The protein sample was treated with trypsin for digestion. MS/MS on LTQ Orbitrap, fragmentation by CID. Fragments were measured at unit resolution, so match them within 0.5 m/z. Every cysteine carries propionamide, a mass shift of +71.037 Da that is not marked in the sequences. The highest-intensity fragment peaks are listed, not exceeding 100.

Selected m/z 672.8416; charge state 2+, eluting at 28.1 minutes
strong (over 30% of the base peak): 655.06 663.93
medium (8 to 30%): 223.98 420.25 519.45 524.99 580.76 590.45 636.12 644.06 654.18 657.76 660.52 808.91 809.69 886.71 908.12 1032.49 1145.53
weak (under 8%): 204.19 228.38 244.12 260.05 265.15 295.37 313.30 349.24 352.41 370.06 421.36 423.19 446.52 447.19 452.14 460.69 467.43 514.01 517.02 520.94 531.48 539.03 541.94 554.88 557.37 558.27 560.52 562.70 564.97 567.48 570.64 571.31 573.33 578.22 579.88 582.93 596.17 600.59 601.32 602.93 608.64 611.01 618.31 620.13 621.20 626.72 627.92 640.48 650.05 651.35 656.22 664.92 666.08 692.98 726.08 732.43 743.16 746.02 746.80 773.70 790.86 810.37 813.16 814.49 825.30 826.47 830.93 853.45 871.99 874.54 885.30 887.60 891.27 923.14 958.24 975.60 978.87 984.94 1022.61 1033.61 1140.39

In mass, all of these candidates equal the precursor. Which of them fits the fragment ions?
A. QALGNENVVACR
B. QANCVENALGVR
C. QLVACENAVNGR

QALGNENVVACR (A). Tally of matched b and y ions: 14 for A, 3 for B and 2 for C.

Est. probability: 99%
Identified fragments:
mz,ion
663.93,parent-H2O++
420.25,y3+
519.45,y4+
1032.49,y9+
1145.53,y10+
975.60,y8+
618.31,y5+
732.43,y6+
826.47,b8+
349.24,y2+
1033.61,y9+ isotope
421.36,y3+ isotope
313.30,b3+